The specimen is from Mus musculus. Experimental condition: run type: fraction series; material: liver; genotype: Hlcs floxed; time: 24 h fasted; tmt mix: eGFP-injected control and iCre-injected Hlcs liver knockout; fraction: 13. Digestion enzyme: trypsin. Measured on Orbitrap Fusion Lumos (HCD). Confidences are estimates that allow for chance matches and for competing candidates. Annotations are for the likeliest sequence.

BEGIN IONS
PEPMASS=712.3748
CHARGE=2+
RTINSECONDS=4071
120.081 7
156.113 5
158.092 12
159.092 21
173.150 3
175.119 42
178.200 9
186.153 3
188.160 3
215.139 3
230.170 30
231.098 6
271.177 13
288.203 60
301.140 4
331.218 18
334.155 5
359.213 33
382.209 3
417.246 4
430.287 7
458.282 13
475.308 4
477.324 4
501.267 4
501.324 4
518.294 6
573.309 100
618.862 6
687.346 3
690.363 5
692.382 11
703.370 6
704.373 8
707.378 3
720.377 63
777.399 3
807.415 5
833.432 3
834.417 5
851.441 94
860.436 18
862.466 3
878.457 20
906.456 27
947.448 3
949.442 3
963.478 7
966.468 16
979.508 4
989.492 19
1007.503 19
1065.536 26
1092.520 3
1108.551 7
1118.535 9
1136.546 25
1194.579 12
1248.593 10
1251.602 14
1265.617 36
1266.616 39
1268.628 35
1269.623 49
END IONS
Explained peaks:
* 175.119 = y1+
* 288.203 = y2+
* 417.246 = y3+
* 518.294 = y4+
* 704.373 = y5+
* 851.441 = y6+
* 966.468 = y7+
* 1065.536 = y8+
* 359.213 = b1+
* 458.282 = b2+
* 573.309 = b3+
* 720.377 = b4+
* 906.456 = b5+
* 1007.503 = b6+
* 1136.546 = b7+
* 158.092 = y1-NH3+
* 271.177 = y2-NH3+
* 501.267 = y4-NH3+
* 687.346 = y5-NH3+
* 833.432 = y6-H2O+
* 834.417 = y6-NH3+
* 949.442 = y7-NH3+
* 989.492 = b6-H2O+
* 1118.535 = b7-H2O+
* 331.218 = a1+
* 430.287 = a2+
* 692.382 = a4+
* 878.457 = a5+
* 979.508 = a6+
* 1108.551 = a7+
* 703.370 = prec-H2O++
* 231.098 = int(TE)
* 334.155 = int(FW)
* 120.081 = imm F
* 159.092 = imm W
* 230.170 = tag ion
Candidates, best first:
1. [+229.1629]-EVDFWTELR - 99%
Modifications: a TMT 6/10/11-plex tag on the N-terminus | Molecular formula: C63[13C]4H99N14[15N]O19 | Monoisotopic mass: 1422.7346 Da | Precursor mass error: +0.3 ppm | Bonds covered: 8 of 8 | Protein: Liver carboxylesterase 1 (Ces1, Q8VCC2) | Position in protein: 541-549 | Organism: Mus musculus | Residues the ladder does not order: none